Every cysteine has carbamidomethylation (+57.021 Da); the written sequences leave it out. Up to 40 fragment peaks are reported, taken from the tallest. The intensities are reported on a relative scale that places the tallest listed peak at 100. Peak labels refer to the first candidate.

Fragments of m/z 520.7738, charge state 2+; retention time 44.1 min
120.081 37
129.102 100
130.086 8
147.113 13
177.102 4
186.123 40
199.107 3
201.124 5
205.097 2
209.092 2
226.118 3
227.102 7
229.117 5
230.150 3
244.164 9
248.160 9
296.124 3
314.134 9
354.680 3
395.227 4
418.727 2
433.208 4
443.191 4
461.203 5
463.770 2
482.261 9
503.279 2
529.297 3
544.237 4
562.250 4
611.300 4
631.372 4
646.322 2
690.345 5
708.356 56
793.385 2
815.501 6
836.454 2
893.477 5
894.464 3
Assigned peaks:
* 147.11 = y1
* 248.16 = y2
* 395.23 = y3
* 482.26 = y4
* 611.30 = y5
* 708.36 = y6
* 354.68 = y6 2+
* 836.45 = y7
* 418.73 = y7 2+
* 893.48 = y8
* 205.10 = b2
* 646.32 = b6
* 793.39 = b7
* 129.10 = y1-H2O
* 130.09 = y1-NH3
* 230.15 = y2-H2O
* 690.35 = y6-H2O
* 177.10 = a2
* 186.12 = int. GK
* 199.11 = int. PE-CO
* 209.09 = int. PE-H2O
* 227.10 = int. PE
* 296.12 = int. PES-H2O
* 314.13 = int. PES
* 461.20 = int. PESF
* 562.25 = int. PESFT
* 120.08 = imm. F
Assignment: FGKPESFTK
Est. probability: 99%
PTMs: none | Elemental formula: C49H73N11O14 | Monoisotopic mass: 1039.5338 Da | Error: -0.8 ppm | Matched intensity: 86% | Bond coverage: 8 of 8 | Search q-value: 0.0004 | Organism: Cupriavidus metallidurans | Peptide ends: one end was not made by the enzyme

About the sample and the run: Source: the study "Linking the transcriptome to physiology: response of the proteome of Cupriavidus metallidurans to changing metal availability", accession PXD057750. Source organism: Cupriavidus metallidurans CH34. Sample details: medium: Tris-buffered mineral salt medium with sodium gluconate. Enzyme used for proteolysis: trypsin. The mass spectrometer used was Orbitrap Exploris 480, with HCD as the fragmentation method.